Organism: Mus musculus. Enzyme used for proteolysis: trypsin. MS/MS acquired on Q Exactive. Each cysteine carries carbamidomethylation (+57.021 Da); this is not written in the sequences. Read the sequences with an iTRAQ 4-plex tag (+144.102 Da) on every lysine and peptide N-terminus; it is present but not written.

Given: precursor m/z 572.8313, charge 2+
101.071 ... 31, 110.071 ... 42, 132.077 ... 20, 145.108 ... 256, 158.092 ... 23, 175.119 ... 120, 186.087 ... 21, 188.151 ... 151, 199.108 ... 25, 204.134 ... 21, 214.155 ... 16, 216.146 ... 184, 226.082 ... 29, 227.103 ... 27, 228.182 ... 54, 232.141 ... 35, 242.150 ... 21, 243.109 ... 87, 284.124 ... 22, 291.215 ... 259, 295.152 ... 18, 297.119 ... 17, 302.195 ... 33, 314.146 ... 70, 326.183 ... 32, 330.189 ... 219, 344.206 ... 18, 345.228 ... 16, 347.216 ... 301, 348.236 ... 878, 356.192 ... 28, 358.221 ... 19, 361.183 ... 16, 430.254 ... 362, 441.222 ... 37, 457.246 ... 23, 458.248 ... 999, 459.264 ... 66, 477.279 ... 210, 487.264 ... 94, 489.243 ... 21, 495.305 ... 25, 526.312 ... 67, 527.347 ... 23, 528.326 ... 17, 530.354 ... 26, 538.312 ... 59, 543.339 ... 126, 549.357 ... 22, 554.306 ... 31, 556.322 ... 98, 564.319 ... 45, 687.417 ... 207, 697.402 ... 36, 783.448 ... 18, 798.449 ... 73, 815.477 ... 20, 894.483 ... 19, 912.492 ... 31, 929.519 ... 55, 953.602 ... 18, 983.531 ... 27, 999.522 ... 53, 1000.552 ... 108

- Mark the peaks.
  y1+ +K (291.22), y2+ +G (348.24), y3+ +E (477.28), y5+ +LP (687.42), y6+ +Q (815.48), y7+ +N (929.52), b1+ +A (216.15), b2+ +N (330.19), b3+ +Q (458.25), y3-H2O+ (459.26), y4-H2O+ (556.32), y6-NH3+ (798.45), y7-NH3+ (912.49), b3-NH3+ (441.22), b4-NH3+ (554.31), a1+ (188.15), a2+ (302.20), a3+ (430.25), prec-NH3++ (564.32), int. PE-CO (199.11), int. QL-CO (214.16), int. PE (227.10), int. QL (242.15), int. NQ (243.11), int. PEG (284.12), int. NQL (356.19), imm(Q) (101.07), intact tag (145.11)

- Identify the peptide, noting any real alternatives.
  ANQLPEGK
ID confidence: 99%

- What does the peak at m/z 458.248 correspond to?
  m/z 458.248 is assigned as b3+, that is, the first 3 residues (ANQ), charge 1+.

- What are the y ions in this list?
  y1, y2, y3, y5, y6 and y7.

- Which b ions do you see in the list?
  b1, b2 and b3.